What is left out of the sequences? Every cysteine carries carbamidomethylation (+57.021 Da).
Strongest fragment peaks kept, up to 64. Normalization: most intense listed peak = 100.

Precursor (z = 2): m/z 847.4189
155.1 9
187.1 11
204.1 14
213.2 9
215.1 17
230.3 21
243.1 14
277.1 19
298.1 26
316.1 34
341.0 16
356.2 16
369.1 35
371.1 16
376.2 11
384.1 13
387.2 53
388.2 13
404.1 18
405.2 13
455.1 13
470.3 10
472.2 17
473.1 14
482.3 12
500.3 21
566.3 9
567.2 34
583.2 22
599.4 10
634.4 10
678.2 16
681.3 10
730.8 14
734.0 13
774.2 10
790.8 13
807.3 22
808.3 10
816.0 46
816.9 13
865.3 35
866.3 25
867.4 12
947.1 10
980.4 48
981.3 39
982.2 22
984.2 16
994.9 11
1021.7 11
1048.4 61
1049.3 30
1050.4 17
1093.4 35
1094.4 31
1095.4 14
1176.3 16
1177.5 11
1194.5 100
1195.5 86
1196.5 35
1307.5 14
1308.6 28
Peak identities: 204.1 -> y2, 404.1 -> y4, 567.2 -> y5, 865.3 -> y9, 980.4 -> y10, 1093.4 -> y11, 1194.5 -> y12, 1307.5 -> y13, 316.1 -> b3, 387.2 -> b4, 500.3 -> b5, 187.1 -> y2-NH3, 298.1 -> b3-H2O, 369.1 -> b4-H2O, 583.2 -> b6-H2O, 472.2 -> a5, 388.2 -> b4 13C, 1094.4 -> y11 13C, 1195.5 -> y12 13C
Match: EADAITLDGGAIYEAGK, confident, 99%
Modifications: none; Theoretical neutral mass: 1692.8206 Da; Matched intensity: 45%; Bond coverage: 9 of 16; Taxon: Sus scrofa; Precursor neutral mass: 1692.823 Da; Stretches of unproven order: E1-D3, G9-I12, E14-A15, G16-K17

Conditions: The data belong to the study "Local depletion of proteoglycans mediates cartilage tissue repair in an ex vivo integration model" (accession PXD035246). Organism(s): Sus scrofa domesticus. Conditions of this sample: material: articular cartilage explant; medium: SILAC DMEM with 10% dialyzed FBS, heavy arginine and lysine. The digest was prepared with trypsin. The peptide ions were fragmented by HCD; the mass spectrometer was Orbitrap Fusion Lumos. Low-resolution MS/MS; allow 0.5 m/z on fragment masses.